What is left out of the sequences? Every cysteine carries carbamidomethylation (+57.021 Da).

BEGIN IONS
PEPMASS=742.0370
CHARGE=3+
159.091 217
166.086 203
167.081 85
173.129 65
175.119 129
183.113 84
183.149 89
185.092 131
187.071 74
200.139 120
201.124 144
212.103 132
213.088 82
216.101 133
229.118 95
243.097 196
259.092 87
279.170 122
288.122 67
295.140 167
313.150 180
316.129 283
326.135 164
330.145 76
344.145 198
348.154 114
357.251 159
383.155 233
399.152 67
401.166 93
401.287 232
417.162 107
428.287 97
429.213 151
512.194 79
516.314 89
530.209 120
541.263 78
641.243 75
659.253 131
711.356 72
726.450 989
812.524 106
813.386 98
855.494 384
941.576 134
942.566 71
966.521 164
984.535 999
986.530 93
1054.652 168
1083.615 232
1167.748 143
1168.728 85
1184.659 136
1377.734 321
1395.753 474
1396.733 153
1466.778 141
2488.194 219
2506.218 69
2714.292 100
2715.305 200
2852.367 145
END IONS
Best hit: [Acetyl]-AETGEEVAPNTVEEPLDLIR - 99%
Mods: acetylation on the N-terminus | Formula: C95H154N24O37 | Theoretical neutral mass: 2223.0907 Da | Explained intensity: 61% | Backbone bonds with an ion: 14 of 19 | Measured neutral mass: 2223.089 Da | Order not shown by the fragments: A1-E2, P9-N10, T11-V12, P15-L16
Peak annotations:
173.129 → internal-TV-CO
175.119 → y1
183.113 → internal-TV-H2O
187.071 → internal-GE
201.124 → internal-TV
212.103 → internal-PN
229.118 → internal-EV
243.097 → b2
259.092 → internal-EE
288.122 → internal-ETG
295.140 → internal-PNT-H2O
313.150 → internal-PNT
326.135 → b3-H2O
344.145 → b3
383.155 → b4-H2O
401.166 → b4
401.287 → y3
417.162 → internal-ETGE
512.194 → b5-H2O
516.314 → y4
530.209 → b5
541.263 → internal-PNTVE
641.243 → b6-H2O
659.253 → b6
726.450 → y6
855.494 → y7
966.521 → y8-H2O
984.535 → y8
1184.659 → y10
1377.734 → y12-H2O
1395.753 → y12
1466.778 → y13

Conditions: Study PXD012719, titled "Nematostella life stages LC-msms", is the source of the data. The biological material was derived from Nematostella vectensis. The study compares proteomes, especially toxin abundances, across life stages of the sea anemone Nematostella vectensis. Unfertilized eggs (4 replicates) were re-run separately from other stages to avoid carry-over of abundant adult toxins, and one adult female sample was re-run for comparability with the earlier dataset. The enzyme used for digestion was trypsin. Instrument for these spectra: Q Exactive. The software merged each recognised isotope cluster into one peak at charge 1.